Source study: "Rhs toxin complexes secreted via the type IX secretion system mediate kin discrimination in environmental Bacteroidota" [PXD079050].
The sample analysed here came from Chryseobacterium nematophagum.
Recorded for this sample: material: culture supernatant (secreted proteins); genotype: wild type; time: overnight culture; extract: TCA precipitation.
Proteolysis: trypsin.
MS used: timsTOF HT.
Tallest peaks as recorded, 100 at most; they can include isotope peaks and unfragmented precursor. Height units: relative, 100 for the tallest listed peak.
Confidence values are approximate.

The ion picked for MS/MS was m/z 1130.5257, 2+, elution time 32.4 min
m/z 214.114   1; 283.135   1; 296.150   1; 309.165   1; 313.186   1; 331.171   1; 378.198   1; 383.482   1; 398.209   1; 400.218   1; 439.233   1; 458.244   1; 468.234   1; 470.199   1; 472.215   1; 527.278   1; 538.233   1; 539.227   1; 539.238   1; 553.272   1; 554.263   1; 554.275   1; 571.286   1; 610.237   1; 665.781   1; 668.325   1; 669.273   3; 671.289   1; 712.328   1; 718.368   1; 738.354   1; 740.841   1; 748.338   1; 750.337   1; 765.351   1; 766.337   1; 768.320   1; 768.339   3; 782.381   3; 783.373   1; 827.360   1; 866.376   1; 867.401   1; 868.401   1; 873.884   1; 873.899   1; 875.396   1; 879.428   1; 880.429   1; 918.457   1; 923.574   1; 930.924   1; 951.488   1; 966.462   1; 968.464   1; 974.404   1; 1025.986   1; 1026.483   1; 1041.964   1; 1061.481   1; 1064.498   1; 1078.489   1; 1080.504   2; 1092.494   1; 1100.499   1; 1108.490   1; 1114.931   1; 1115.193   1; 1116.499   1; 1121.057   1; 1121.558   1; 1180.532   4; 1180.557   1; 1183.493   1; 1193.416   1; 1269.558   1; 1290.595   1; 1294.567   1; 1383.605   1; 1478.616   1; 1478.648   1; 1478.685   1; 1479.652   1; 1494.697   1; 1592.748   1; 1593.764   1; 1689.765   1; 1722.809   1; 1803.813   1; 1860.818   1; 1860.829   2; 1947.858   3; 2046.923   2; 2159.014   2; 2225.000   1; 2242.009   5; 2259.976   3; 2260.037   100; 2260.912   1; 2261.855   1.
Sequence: NVVSGGGPNPSNPDTVVMC(+57.02)GSSK
ID confidence: fairly high
Next best: none found
Mods: carbamidomethylation on C19
Theoretical neutral mass: 2259.0260 Da
Precursor mass error: +4.8 ppm
Source protein: Fibrobacter succinogenes major paralogous domain-containing protein (D1632_06105, A0A3M7LB51)
Observed mass: 2259.037 Da
Stretches of unproven order: N1-V2, P13-D14, G20-K23
Labelled peaks: 2260.037 precursor+, 1180.532 y11+, 669.273 y6+, 768.339 y7+, 1947.858 y20+, 782.381 b9+, 2046.923 y21+, 1080.504 b12+, 538.233 y5+, 378.198 y4+, 1860.818 y19+, 1689.765 y16+, 571.286 b7+, 1294.567 y12+, 1803.813 y18+, 1479.652 y14+ isotope, 867.401 y8+, 930.924 y19++, 868.401 y8+ isotope, 539.238 y5+ isotope, 553.272 b7-H2O+, 879.428 b10+, 1478.648 y14+, 400.218 b4+, 966.462 b11+, 1722.809 b18+, 968.464 y9+, 765.351 b9-NH3+, 668.325 b8+, 554.275 b7-H2O+ isotope, 880.429 b10+ isotope, 439.233 b5-H2O+, 873.899 y17++, 554.263 b7-NH3+, 750.337 y7-H2O+, 313.186 b3+, 1064.498 y22-H2O++